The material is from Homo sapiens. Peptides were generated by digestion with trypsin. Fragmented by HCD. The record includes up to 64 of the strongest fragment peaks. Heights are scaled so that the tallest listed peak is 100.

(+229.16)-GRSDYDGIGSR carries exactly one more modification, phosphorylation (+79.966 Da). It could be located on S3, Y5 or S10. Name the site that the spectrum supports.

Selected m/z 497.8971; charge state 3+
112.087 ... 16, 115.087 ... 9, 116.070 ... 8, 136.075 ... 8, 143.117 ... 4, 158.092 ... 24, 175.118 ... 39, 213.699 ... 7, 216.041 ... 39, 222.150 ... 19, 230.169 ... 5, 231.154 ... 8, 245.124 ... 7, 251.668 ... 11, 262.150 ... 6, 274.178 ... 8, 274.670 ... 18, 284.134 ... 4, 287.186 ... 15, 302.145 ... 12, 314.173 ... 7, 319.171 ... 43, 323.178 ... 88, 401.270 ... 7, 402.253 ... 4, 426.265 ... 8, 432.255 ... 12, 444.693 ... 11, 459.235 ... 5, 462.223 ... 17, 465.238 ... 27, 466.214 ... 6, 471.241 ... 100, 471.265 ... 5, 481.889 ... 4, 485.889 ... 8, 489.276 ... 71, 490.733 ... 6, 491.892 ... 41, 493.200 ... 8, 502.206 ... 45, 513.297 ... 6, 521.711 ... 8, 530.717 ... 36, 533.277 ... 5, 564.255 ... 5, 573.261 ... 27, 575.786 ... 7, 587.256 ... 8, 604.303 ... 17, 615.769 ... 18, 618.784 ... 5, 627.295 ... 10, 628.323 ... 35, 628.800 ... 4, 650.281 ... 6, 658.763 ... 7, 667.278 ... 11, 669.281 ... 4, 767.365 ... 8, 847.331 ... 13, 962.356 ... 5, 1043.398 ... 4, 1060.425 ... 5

Modification at Y5 explains b4^2 at 323.178, y7 at 847.331 and y8 at 962.356; modification at S3 does not. What is seen for y3 at 319.171, y5 at 489.276 and b6^2 at 502.206 fits Y5 and does not fit S10. The modified residue is Y5: (+229.16)-GRSDY(+79.97)DGIGSR.

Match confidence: 99%
Explained peaks: 175.118 is y1 | 262.150 is y2 | 319.171 is y3 | 432.255 is y4 | 489.276 is y5 | 604.303 is y6 | 847.331 is y7 | 962.356 is y8 | 222.150 is b2^2 | 323.178 is b4^2 | 444.693 is b5^2 | 502.206 is b6^2 | 1060.425 is b7 | 530.717 is b7^2 | 587.256 is b8^2 | 615.769 is b9^2 | 158.092 is y1-17 | 245.124 is y2-17 | 302.145 is y3-17 | 471.265 is y5-18 | 426.265 is b2-17 | 513.297 is b3-17 | 628.323 is b4-17 | 314.173 is b4-18^2 | 493.200 is b6-18^2 | 1043.398 is b7-17 | 521.711 is b7-18^2 | 650.281 is b10-18^2 | 465.238 is precursor-98^3 | 491.892 is precursor-18^3 | 112.087 is imm R-17 | 136.075 is imm Y | 216.041 is imm Y(ph) | 230.169 is whole tag